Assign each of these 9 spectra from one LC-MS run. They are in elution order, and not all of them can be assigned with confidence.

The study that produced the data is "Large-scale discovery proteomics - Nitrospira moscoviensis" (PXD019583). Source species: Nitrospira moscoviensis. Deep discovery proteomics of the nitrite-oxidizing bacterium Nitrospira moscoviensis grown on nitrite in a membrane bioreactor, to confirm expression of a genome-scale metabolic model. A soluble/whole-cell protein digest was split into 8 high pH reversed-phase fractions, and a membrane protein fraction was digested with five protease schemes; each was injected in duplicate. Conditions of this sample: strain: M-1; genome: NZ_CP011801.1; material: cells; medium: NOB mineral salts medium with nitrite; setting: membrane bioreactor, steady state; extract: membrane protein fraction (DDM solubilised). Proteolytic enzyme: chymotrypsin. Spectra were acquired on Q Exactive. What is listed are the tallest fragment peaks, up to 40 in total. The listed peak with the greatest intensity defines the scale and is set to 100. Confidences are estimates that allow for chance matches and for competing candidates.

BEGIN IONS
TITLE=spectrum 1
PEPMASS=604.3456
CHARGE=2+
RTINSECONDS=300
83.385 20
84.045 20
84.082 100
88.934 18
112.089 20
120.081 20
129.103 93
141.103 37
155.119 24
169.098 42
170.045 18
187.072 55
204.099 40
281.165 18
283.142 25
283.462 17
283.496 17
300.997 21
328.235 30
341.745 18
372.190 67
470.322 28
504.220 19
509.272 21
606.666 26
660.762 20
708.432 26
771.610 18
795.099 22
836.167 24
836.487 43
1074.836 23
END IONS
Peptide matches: {"KKAPPVSQPANA": "fairly high, 90%"}
Modifications: none | Monoisotopic mass: 1206.6721 Da | Mass error: +3.8 ppm | Backbone bonds with an ion: 4 of 11 | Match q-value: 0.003 | Residues whose order the peaks leave open: K1-A3, P4-S7, P9-A10, N11-A12
Peak identities: Imm-Q-NH3 = 84.045, Imm-K-NH3 = 84.082, y2-NH3 = 187.072, y2 = 204.099, internal PAN = 283.142, b3 = 328.235, y4 = 372.190, internal PPVSQ = 509.272, b7 = 708.432

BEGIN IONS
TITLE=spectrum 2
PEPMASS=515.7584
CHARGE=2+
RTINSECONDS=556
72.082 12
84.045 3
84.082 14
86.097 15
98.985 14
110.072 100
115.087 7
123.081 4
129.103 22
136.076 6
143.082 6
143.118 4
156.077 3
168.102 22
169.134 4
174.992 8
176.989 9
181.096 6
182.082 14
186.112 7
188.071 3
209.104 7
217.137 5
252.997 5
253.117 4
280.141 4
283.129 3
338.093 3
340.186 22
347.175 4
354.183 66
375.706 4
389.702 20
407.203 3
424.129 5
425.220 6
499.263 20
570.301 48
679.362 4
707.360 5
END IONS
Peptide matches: {"RIGGDAHAAY": "high, 99%"}
Modifications: none | Monoisotopic mass: 1029.4992 Da | Mass error: +3.0 ppm | Backbone bonds with an ion: 5 of 9 | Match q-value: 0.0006 | Residues whose order the peaks leave open: R1-D5
Peak identities: Imm-L/I = 86.097, Imm-H = 110.072, internal AA-CO = 115.087, Imm-Y = 136.076, internal AA = 143.082, y1 = 182.082, internal AH = 209.104, y2 = 253.117, internal AHA = 280.141, b7(2+) = 354.183, b8(2+) = 389.702, b9(2+) = 425.220, b5 = 499.263, b6 = 570.301, a7 = 679.362, b7 = 707.360

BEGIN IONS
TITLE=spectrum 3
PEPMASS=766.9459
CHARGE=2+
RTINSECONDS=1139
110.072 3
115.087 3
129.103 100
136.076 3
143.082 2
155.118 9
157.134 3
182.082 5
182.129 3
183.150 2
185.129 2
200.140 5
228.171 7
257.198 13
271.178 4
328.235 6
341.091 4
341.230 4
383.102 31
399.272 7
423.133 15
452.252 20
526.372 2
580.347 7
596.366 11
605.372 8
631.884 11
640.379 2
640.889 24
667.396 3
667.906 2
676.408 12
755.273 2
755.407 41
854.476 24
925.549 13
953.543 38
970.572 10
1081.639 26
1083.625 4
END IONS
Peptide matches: {"ALREAVDVVKKAAY": "high, 99%"}
Modifications: none | Monoisotopic mass: 1531.8722 Da | Mass error: +3.3 ppm | Backbone bonds with an ion: 10 of 13 | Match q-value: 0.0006 | Residues whose order the peaks leave open: A1-L2, E4-V6
Peak identities: internal AA-CO = 115.087, Imm-Y = 136.076, internal AA = 143.082, a2 = 157.134, y1 = 182.082, b2 = 185.129, internal KA = 200.140, internal VK = 228.171, internal KK = 257.198, internal KAA = 271.178, internal KKA = 328.235, b3 = 341.230, internal KKAA = 399.272, y4 = 452.252, y5 = 580.347, b11-H2O(2+) = 596.366, b11(2+) = 605.372, b12-H2O(2+) = 631.884, b6 = 640.379, b12(2+) = 640.889, b13(2+) = 676.408, b7 = 755.407, b8 = 854.476, a9 = 925.549, b9 = 953.543, b10 = 1081.639

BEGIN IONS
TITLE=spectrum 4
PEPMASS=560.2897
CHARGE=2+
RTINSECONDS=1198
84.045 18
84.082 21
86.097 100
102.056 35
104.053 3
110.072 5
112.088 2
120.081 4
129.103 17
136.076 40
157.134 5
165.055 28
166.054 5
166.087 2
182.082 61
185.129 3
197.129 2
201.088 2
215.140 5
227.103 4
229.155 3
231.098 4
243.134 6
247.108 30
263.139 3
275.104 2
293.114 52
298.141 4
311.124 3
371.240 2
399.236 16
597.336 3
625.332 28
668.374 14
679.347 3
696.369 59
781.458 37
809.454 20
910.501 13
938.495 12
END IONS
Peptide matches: {"RIEPEAIEY": "high, 99%"}
Modifications: none | Monoisotopic mass: 1118.5608 Da | Mass error: +3.6 ppm | Backbone bonds with an ion: 5 of 8 | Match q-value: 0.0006 | Residues whose order the peaks leave open: R1-E3, P4-E5
Peak identities: Imm-E-H2O = 84.045, Imm-L/I = 86.097, Imm-E = 102.056, Imm-R-NH3 = 112.088, Imm-Y = 136.076, internal AI-CO = 157.134, y1 = 182.082, internal AI = 185.129, internal EA = 201.088, internal IE-CO = 215.140, internal EP = 227.103, internal IE = 243.134, y2-H2O = 293.114, internal PEA = 298.141, y2 = 311.124, a3 = 371.240, b3 = 399.236, a5 = 597.336, b5 = 625.332, a6 = 668.374, b6-NH3 = 679.347, b6 = 696.369, a7 = 781.458, b7 = 809.454, a8 = 910.501, b8 = 938.495

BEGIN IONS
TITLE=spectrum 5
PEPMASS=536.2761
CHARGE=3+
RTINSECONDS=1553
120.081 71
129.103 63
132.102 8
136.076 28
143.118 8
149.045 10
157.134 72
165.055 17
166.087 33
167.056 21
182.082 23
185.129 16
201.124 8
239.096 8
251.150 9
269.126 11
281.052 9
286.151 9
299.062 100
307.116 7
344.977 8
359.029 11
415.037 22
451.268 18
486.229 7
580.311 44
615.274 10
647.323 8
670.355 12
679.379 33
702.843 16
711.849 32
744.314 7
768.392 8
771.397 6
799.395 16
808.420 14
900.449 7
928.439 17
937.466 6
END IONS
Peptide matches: {"ALERAEEEVERLY": "high, 99%"}
Modifications: none | Monoisotopic mass: 1605.7999 Da | Mass error: +4.1 ppm | Backbone bonds with an ion: 9 of 12 | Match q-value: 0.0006 | Residues whose order the peaks leave open: R4-E6, R11-L12
Peak identities: Imm-Y = 136.076, a2 = 157.134, y1 = 182.082, b2 = 185.129, internal ER = 286.151, y3 = 451.268, internal ERAE = 486.229, y4 = 580.311, y10(2+) = 647.323, b6 = 670.355, y5 = 679.379, y11-H2O(2+) = 702.843, y11(2+) = 711.849, y12(2+) = 768.392, a7 = 771.397, b7 = 799.395, y6 = 808.420, a8 = 900.449, b8 = 928.439, y7 = 937.466

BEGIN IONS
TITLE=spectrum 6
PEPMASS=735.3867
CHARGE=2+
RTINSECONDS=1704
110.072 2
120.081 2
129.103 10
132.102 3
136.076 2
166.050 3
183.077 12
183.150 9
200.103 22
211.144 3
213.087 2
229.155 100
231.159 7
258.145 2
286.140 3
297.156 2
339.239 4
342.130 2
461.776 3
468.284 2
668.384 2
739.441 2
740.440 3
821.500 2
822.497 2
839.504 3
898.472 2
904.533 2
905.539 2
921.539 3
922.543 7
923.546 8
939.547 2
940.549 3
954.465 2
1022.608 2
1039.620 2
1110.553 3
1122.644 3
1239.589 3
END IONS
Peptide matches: {"DGLTQLRNPDEVL": "fairly high, 90%"}
Modifications: none | Monoisotopic mass: 1468.7522 Da | Mass error: +4.5 ppm | Backbone bonds with an ion: 5 of 12 | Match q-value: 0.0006 | Residues whose order the peaks leave open: D1-L3, T4-N8, P9-D10
Peak identities: y1 = 132.102, a3 = 258.145, b3 = 286.140, b8 = 898.472, b10 = 1110.553, b11 = 1239.589

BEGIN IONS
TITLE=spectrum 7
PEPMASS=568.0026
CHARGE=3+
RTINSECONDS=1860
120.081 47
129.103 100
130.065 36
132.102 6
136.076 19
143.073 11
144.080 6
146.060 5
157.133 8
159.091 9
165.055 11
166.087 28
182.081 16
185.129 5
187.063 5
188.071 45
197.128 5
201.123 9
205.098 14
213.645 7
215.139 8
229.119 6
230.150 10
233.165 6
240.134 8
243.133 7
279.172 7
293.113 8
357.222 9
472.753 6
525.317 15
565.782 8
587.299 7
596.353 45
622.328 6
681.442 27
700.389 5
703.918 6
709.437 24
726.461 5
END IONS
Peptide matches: {"RISPAAIKDLTKELF": "fairly high, 90%"}
Modifications: none | Monoisotopic mass: 1700.9825 Da | Mass error: +2.0 ppm | Backbone bonds with an ion: 6 of 14 | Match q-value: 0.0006 | Residues whose order the peaks leave open: R1-S3, P4-A5, K8-E13
Peak identities: Imm-F = 120.081, y1 = 166.087, internal PAA = 240.134, y2 = 279.172, b3 = 357.222, b5 = 525.317, b6 = 596.353, a7 = 681.442, b7 = 709.437

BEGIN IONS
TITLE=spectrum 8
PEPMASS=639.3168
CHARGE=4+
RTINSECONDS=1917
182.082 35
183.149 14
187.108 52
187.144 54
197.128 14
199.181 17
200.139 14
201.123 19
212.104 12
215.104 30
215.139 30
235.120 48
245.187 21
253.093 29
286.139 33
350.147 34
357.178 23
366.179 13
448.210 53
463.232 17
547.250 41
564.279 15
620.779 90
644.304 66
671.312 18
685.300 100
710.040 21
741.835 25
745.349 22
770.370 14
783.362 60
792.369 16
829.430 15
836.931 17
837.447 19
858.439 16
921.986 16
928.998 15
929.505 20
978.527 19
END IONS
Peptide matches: {"SHDRRGADVMDEITILTPHDLY": "fairly high, 90%"}
Modifications: none | Monoisotopic mass: 2553.2282 Da | Mass error: +3.9 ppm | Backbone bonds with an ion: 10 of 21 | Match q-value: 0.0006 | Residues whose order the peaks leave open: S1-D8, V9-D11, H19-L21
Peak identities: y1 = 182.082, internal DV-CO = 187.108, internal IT-CO = 187.144, internal IT-H2O = 197.128, internal DV = 215.104, internal IT = 215.139, internal PH = 235.120, internal HD = 253.093, internal ADV = 286.139, internal PHD = 350.147, internal HDL = 366.179, b8(2+) = 448.210, internal PHDL = 463.232, y4 = 547.250, b11(2+) = 620.779, y5 = 644.304, b12(2+) = 685.300, b13(2+) = 741.835, y6 = 745.349, b14-H2O(2+) = 783.362, b14(2+) = 792.369, y7 = 858.439

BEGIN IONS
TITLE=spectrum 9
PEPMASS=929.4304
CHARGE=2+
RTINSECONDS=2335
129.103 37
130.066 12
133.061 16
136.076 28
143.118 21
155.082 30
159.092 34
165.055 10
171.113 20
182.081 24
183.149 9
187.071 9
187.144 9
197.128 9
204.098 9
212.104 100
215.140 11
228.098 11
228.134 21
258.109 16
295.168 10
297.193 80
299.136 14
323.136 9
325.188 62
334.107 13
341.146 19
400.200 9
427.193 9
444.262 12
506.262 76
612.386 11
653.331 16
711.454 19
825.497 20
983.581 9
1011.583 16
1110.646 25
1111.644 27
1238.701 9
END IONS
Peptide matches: {"GLEGAMAGEM[Oxidation]LEFPGGLY": "low, 55%", "GLEGAM[Oxidation]AGEMLEFPGGLY": "very low, 35%"}
Same sequence; the site is what is uncertain.
Peak identities, assuming the first: Imm-Y = 136.076, a2 = 143.118, b2 = 171.113, y1 = 182.081, internal PGG = 212.104, internal GGL = 228.134, internal EGA = 258.109, y2 = 295.168, internal PGGL = 325.188, internal GEM[Oxidation] = 334.107, y5 = 506.262, y6 = 653.331
Probably mixed in: ARVTALVNWVQQTLAAN/2 at m/z 928.02, with y1 = 133.061, y2 = 204.098, b6 = 612.386, b7 = 711.454, b8 = 825.497, b10 = 1110.646, b11 = 1238.701